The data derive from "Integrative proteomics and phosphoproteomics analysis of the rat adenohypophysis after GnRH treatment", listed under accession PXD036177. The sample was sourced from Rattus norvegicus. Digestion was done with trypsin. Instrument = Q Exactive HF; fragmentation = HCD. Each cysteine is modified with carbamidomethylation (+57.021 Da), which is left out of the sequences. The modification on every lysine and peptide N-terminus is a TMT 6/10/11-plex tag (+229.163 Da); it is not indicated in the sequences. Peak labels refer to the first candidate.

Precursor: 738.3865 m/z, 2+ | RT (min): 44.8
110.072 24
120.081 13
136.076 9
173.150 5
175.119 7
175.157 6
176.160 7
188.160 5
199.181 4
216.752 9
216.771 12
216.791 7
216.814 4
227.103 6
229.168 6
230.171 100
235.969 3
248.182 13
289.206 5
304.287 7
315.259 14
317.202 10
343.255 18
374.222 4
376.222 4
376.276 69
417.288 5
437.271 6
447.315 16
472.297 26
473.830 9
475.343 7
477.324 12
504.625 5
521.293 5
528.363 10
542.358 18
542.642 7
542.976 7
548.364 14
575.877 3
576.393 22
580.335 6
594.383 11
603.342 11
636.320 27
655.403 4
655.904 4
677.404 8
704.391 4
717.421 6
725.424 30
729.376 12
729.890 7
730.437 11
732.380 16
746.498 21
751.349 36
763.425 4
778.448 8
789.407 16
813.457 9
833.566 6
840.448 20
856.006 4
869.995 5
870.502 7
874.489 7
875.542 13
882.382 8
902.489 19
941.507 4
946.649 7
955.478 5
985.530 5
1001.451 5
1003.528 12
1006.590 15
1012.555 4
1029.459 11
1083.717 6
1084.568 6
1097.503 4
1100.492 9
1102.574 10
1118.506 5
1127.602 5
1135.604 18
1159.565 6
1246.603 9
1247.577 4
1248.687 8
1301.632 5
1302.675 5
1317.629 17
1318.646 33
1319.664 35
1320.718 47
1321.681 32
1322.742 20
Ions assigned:
mz,ion
376.28,y1 +K
447.32,y2 +A
594.38,y3 +F
725.42,y4 +M
840.45,y5 +D
955.48,y6 +D
1159.57,y8 +GF
317.20,b1 +S
374.22,b2 +G
521.29,b3 +F
636.32,b4 +D
751.35,b5 +D
882.38,b6 +M
1029.46,b7 +F
1100.49,b8 +A
289.21,a1
729.38,precursor-H2O++
120.08,imm F
230.17,cleaved tag
Possible sequences:
1) SGFDDMFAK, 0.99
Elemental formula: C61[13C]8H104N12[15N]2O19S; Intensity explained: 32%; Precursor neutral mass: 1474.758 Da; Order taken from the database: none